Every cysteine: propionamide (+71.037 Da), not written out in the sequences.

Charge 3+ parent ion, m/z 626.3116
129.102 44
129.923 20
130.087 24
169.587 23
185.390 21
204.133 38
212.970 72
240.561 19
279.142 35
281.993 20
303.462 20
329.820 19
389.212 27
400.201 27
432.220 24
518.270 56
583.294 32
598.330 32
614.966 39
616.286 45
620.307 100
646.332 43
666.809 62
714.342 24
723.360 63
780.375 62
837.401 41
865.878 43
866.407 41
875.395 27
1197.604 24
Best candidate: ERRDEIATMETINNGK (highly likely, 90%)
Monoisotopic mass: 1875.9109 Da
Error: +1.1 ppm
Bond coverage: 8 of 15
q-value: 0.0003
Observed mass: 1875.913 Da
Annotation: 129.102 -> y1-18; 130.087 -> y1-17; 204.133 -> y2; 279.142 -> b4^2+; 400.201 -> b6^2+; 432.220 -> y4; 583.294 -> y15^3+; 616.286 -> b10^2+; 620.307 -> parent-18^3+; 666.809 -> b11^2+; 714.342 -> b12-18^2+; 723.360 -> b12^2+; 780.375 -> b13^2+; 837.401 -> b14^2+

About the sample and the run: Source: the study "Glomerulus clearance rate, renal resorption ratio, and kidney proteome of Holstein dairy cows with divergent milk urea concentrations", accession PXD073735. Sample source (organism): Bos taurus. Conditions of this sample: strain: German Holstein; material: kidney cortex and medulla; medium: total mixed ration, 15% crude protein. Protease for the digest: trypsin. Spectra from Q Exactive HF.